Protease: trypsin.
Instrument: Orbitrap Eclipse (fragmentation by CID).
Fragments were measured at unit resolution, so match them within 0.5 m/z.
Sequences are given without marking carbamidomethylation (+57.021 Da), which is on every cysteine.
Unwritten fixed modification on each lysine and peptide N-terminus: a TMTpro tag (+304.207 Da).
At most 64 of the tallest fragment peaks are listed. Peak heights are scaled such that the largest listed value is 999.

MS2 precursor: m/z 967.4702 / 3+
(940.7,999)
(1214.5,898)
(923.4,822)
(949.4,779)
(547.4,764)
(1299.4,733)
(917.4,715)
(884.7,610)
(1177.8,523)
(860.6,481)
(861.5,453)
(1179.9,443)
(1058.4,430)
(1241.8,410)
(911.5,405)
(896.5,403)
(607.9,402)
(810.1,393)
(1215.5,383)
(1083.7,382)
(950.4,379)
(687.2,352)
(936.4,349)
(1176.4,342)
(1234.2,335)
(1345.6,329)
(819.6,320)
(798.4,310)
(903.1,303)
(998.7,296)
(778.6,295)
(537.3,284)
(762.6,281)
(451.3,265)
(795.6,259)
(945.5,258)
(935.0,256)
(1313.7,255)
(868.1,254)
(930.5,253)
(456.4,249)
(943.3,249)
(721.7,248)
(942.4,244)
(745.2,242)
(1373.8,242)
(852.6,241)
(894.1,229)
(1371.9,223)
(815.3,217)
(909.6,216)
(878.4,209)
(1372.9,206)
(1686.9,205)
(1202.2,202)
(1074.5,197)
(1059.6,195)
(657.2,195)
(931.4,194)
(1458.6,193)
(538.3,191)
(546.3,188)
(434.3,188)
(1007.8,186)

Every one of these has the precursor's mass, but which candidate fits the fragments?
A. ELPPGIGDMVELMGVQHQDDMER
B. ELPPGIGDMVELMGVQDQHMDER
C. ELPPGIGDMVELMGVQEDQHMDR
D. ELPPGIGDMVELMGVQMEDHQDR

Option B. For the b and y ions, the match counts are 18 for A, 21 for B, 16 for C and 17 for D.

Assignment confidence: very strong
Fragment assignments:
687.2: y5
815.3: y6
930.5: y7
1058.4: y8
1214.5: y10
1345.6: y11
1458.6: y12
909.6: y15^2
1177.8: y21^2
1234.2: y22^2
434.3: b1
547.4: b2
798.4: b5
911.5: b6
456.4: b6^2
1083.7: b8
1313.7: b10
778.6: b12^2
1686.9: b13
1176.4: b19^2
1241.8: b20^2
1299.4: b21^2
607.9: y10^2 or b9^2
1059.6: y8 13C
1215.5: y10 13C